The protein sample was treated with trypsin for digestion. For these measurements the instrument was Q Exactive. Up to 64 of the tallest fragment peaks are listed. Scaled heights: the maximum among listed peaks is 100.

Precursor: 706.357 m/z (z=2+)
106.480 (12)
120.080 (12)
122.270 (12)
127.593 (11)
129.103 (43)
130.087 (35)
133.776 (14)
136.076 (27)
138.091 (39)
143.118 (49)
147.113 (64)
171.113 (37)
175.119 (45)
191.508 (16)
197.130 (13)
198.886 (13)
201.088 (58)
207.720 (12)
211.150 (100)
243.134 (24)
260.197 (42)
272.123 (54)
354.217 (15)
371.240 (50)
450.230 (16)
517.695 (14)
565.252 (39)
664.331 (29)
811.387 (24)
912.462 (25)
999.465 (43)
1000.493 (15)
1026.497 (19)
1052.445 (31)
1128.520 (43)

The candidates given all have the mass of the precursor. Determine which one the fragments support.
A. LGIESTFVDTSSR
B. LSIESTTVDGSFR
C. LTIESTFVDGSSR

Answer: A

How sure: confident
Interpreted peaks:
m/z 120.080: imm F
m/z 143.118: a2
m/z 171.113: b2
m/z 175.119: y1
m/z 450.230: y4
m/z 565.252: y5
m/z 664.331: y6
m/z 811.387: y7
m/z 999.465: y9
m/z 1128.520: y10